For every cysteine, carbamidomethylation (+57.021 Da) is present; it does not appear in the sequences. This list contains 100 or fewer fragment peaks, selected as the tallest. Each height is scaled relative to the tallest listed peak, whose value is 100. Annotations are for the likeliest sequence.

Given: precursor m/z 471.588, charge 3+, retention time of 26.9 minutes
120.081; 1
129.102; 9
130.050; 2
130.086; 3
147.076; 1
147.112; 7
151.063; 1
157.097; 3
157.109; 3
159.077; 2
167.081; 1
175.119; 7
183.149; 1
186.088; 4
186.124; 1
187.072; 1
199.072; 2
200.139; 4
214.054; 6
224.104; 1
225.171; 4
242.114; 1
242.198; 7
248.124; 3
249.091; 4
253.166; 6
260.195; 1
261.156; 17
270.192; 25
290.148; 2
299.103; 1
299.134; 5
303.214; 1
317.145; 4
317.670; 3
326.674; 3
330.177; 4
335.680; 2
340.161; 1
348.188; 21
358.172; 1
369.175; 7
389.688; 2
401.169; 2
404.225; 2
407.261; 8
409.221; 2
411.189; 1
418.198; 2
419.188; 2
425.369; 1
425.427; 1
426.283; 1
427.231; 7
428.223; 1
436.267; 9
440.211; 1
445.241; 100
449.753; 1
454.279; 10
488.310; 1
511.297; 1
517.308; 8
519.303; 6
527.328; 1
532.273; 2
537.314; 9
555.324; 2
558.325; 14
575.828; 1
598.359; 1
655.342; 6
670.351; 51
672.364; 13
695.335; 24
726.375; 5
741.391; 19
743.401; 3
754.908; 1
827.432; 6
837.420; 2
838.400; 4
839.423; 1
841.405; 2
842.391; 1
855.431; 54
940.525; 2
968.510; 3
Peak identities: y1 = 147.11, y3 = 261.16, y4 = 348.19, y5 = 445.24, y6 = 558.33, y7 = 672.36, y8 = 743.40, b2 = 270.19, b4 = 454.28, b5 = 555.32, b6 = 670.35, b6 2+ = 335.68, b7 = 741.39, b8 = 855.43, b8 2+ = 428.22, b9 = 968.51, y1-H2O = 129.10, y1-NH3 = 130.09, y2-H2O = 186.12, y4-H2O = 330.18, y5-H2O = 427.23, y7-NH3 = 655.34, y8-NH3 = 726.38, y9-NH3 = 841.41, b2-NH3 = 253.17, b3-H2O 2+ = 175.12, b4-H2O = 436.27, b5-H2O = 537.31, b6-H2O 2+ = 326.67, b8-H2O = 837.42, b8-NH3 = 838.40, a2 = 242.20, a4 = 426.28, a5 = 527.33, a8 = 827.43, a9 = 940.53, int DA-CO = 159.08, int AN = 186.09, int DA = 187.07, int PSG-H2O = 224.10, int PSG = 242.11, int PSGG = 299.13, int PSTD = 401.17
Ranking:
1. RIPSTDANLPSGGK: firm, 99%
Chemical formula: C59H101N19O21 | Monoisotopic mass: 1411.7419 Da | Explained intensity: 78% | Bonds covered: 10 of 13

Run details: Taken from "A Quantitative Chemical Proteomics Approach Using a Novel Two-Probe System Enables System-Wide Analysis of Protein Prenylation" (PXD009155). Species in the dataset: Homo sapiens and Mus musculus. The study develops two clickable isoprenoid analogues (YnF and YnGG) to enrich and quantify prenylated proteins in living cells by chemical proteomics. Designs include probe labelling with click chemistry and pull-down, inhibitor treatments such as the farnesyl transferase inhibitor Tipifarnib at several doses, and a Rep-1 knockout disease model for Choroideremia. Digestion of the proteins employed trypsin. MS used: Q Exactive.